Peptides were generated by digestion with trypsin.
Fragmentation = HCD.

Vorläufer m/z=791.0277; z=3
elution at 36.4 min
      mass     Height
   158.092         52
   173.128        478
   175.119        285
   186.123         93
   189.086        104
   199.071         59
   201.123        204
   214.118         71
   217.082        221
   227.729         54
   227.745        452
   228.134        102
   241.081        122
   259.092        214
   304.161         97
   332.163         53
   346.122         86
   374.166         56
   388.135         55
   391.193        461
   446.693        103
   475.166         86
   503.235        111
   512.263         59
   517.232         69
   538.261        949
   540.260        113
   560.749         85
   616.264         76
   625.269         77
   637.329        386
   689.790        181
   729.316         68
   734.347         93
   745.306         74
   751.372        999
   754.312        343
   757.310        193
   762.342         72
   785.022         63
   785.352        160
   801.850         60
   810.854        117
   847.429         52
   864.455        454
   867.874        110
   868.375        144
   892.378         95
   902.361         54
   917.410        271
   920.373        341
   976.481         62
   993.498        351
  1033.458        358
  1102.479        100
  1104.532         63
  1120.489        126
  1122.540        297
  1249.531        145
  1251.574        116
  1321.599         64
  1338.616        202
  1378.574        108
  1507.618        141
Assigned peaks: 175.119: y1 +R; 304.161: y2 +E; 391.193: y3 +S; 538.261: y4 +F; 637.329: y5 +V; 751.372: y6 +N; 864.455: y7 +L; 993.498: y8 +E; 1122.540: y9 +E; 1251.574: y10 +E; 1338.616: y11 +S; 201.123: b2 +TV; 332.163: b3 +M; 540.260: b5 +AH; 757.310: b7 +GC[Carbamidomethyl]; 920.373: b8 +Y; 1033.458: b9 +L; 517.232: b9++; 1120.489: b10 +S; 560.749: b10++; 1249.531: b11 +E; 625.269: b11++; 1378.574: b12 +E; 689.790: b12++; 1507.618: b13 +E; 754.312: b13++; 810.854: b14++ +L; 867.874: b15++ +N; 917.410: b16++ +V; 158.092: y1-NH3; 374.166: y3-NH3; 734.347: y6-NH3; 847.429: y7-NH3; 976.481: y8-NH3; 1104.532: y9-H2O; 1321.599: y11-NH3; 902.361: b8-H2O; 1102.479: b10-H2O; 616.264: b11-H2O++; 745.306: b13-H2O++; 801.850: b14-H2O++; 173.128: a2; 512.263: a5; 729.316: a7; 892.378: a8; 785.022: parent-H2O+++; 785.352: parent-NH3+++; 186.123: int NV-CO; 189.086: int SE-CO; 199.071: int SE-H2O; 214.118: int NV; 217.082: int SE; 228.134: int LN; 241.081: int EE-H2O; 259.092: int EE; 346.122: int SEE; 388.135: int EEE; 475.166: int SEEE; 868.375: b15++ 13C
Plausible peptides:
- TVMAHGC[Carbamidomethyl]YLSEEELNVFSER [0.99]
PTMs: carbamidomethylation on C7
Precursor error: -0.3 ppm
Backbone bonds with an ion: 16 of 19
Measured neutral mass: 2370.061 Da